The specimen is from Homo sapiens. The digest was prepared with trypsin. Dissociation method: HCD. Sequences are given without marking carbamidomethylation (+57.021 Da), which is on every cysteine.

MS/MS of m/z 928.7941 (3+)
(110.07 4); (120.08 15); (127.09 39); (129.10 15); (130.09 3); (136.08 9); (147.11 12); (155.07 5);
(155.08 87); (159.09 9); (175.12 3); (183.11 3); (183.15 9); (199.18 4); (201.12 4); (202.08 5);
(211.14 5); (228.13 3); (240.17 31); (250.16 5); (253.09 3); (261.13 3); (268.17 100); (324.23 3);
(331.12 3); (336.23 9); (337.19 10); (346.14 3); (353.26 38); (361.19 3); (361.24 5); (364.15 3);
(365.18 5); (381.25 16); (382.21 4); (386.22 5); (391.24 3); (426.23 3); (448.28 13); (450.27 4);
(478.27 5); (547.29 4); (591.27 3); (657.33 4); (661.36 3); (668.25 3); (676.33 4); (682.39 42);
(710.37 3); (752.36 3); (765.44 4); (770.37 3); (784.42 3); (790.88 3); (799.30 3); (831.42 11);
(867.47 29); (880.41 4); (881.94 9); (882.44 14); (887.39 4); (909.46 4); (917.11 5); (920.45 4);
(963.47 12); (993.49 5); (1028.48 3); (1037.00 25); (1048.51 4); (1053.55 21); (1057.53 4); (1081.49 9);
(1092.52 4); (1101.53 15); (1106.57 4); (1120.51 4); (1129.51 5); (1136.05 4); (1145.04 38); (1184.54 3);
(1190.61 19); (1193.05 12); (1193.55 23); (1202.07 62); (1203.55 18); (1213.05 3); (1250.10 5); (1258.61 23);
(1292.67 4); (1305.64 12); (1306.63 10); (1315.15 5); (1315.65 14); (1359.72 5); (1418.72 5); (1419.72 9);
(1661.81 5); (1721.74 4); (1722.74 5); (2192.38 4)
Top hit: GPLINSEFYTGWLDHWGQPHSTIK via the M+1 peak
Assignment confidence: probable
Close rivals: n/a
Modified residues: none; Elemental formula: C130H183N33O36; Calculated monoisotopic mass: 2782.3503 Da; Share of listed intensity explained: 83%; Backbone bonds with an ion: 19 of 23; Protein match: Beta-galactosidase (GLB1, P16278); Taxon: Homo sapiens; Observed mass: 2783.360 Da (M+1 peak); Residues whose order the peaks leave open: G11-W12, G17-Q18, P19-H20, T22-I23
Assigned peaks:
147.11	y1
361.24	y3
448.28	y4
682.39	y6
867.47	y8
1053.55	y9
1190.61	y10
1305.64	y11
1418.72	y12
1661.81	y14
831.42	y14^2
881.94	y15^2
963.47	y16^2
1037.00	y17^2
1101.53	y18^2
1145.04	y19^2
1202.07	y20^2
1258.61	y21^2
1315.15	y22^2
909.46	y23^3
155.08	b2
268.17	b3
381.25	b4
129.10	y1-H2O
130.09	y1-NH3
1028.48	y17-NH3^2
1092.52	y18-H2O^2
1136.05	y19-H2O^2
1193.05	y20-H2O^2
1193.55	y20-NH3^2
1250.10	y21-NH3^2
1306.63	y22-NH3^2
250.16	b3-H2O
478.27	b5-NH3
1203.55	b21-NH3^2
127.09	a2
240.17	a3
353.26	a4
183.15	int(PL-CO)
202.08	int(NS)
211.14	int(PL)
228.13	int(IN)
253.09	int(DH)
324.23	int(PLI)
331.12	int(NSE)
346.14	int(SEF-H2O)
364.15	int(SEF)
110.07	imm(H)
120.08	imm(F)
136.08	imm(Y)
159.09	imm(W)
882.44	y15^2 13C
1315.65	y22^2 13C
1419.72	y12 13C